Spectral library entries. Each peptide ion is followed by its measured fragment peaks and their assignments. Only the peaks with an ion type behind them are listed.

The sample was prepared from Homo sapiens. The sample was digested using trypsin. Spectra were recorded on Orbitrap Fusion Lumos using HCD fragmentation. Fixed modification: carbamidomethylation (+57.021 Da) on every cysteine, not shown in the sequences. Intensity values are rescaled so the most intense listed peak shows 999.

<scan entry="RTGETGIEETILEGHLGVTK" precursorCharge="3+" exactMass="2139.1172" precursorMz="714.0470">
<mzs>129.103 130.087 147.113 187.145 199.181 215.140 227.176 230.151 241.082 243.135 248.161 258.146 259.093 347.232 358.189 404.252 411.730 420.734 422.714 444.222 477.277 487.237 517.337 528.753 537.760 545.267 585.297 602.293 654.397 708.379 711.418 816.425 822.450 823.454 840.461 844.421 897.457 935.544 953.546 973.463 1056.501 1066.630 1074.511 1159.596 1167.681 1187.595 1296.718 1429.720</mzs>
<intensities>185 84 199 81 195 89 129 54 73 88 185 66 119 67 58 162 70 86 50 96 184 125 205 333 208 55 178 367 155 82 565 47 123 129 677 529 117 58 999 367 396 188 547 90 129 315 62 59</intensities>
<annotation>"y1-H2O+" "y1-NH3+" "y1+" "TI-CO internal" "IL-CO internal" "TI internal" "IL internal" "y2-H2O+" "EE-H2O internal" "IE internal" "y2+" "GVT internal" "EE internal" "y3+" "b7++" "y4+" "y8-H2O++" "y8++" "b8++" "b4+" "y9++" "b9++" "y5+" "b10-H2O++" "b10++" "b5+" "b11-H2O++" "b6+" "y6+" "parent-NH3+++" "y7+" "a8+" "y8-H2O+" "y8-H2O+ M+1" "y8+" "b8+" "b17++" "y9-H2O+" "y9+" "b9+" "b10-H2O+" "y10+" "b10+" "a11+" "y11+" "b11+" "y12+" "b13+"</annotation>
</scan>
Chance of being right: 99%